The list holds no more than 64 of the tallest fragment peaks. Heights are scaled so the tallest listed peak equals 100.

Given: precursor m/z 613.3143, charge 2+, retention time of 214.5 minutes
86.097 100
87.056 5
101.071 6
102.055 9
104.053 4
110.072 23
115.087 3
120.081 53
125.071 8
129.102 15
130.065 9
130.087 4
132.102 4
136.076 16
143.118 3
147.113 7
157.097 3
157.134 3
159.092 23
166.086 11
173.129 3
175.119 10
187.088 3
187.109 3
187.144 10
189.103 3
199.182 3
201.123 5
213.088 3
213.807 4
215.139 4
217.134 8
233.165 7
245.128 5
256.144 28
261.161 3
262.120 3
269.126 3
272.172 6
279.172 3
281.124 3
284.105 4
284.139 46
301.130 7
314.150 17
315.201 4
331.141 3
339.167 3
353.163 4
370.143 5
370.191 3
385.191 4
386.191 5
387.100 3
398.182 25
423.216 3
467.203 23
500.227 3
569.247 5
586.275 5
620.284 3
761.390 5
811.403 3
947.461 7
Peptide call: not identified
Neutral mass: 1224.614 Da

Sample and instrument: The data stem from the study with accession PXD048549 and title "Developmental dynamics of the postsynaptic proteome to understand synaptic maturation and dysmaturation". Species in the dataset: Callithrix jacchus and Mus musculus. Sample conditions: health: normal; time: adult; extract: postsynaptic density fraction. The peptides result from digestion with trypsin. Instrument: Q Exactive HF-X; fragmentation: HCD.